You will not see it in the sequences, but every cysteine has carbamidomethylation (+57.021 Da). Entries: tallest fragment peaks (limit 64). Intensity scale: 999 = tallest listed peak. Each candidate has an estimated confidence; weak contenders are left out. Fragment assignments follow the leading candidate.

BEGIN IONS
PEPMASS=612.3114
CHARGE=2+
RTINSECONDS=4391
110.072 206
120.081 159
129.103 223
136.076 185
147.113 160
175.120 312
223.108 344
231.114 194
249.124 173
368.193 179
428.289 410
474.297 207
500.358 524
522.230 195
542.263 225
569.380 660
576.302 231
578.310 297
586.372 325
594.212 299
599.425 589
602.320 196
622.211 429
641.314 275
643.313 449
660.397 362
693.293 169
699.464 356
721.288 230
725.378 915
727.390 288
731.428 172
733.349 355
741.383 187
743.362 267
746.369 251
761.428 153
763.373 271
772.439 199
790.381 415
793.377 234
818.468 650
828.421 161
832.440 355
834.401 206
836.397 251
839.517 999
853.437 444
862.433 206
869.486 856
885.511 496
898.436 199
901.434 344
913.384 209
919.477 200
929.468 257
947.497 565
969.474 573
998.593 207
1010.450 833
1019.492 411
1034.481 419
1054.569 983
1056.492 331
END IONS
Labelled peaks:
  120.081 Imm-F
  129.103 y1-18
  147.113 y1
  249.124 a2
  474.297 y4
  660.397 y6
  731.428 y7
  818.468 y8
  947.497 y9
Possible sequences:
- EFESASVLVDK	high, 90%
Molecular formula: C54H86N12O20; Precursor error: +0.1 ppm; Matched intensity: 12%; Backbone bonds with an ion: 6 of 10

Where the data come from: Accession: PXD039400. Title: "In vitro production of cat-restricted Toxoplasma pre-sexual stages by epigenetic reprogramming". The study covers Homo sapiens and Toxoplasma gondii RH. The study tests whether the transcription factors AP2XII-1 and AP2XI-2 repress merozoite genes in Toxoplasma tachyzoites. Human fibroblasts were infected with an RH strain in which both factors carry auxin-inducible degrons. The cells were treated with indole-3-acetic acid for 24, 32 or 48 h or mock-treated, and whole-proteome changes were measured in three biological replicates per condition. Proteins were digested with trypsin. Mass spectrometer used: Q Exactive HF.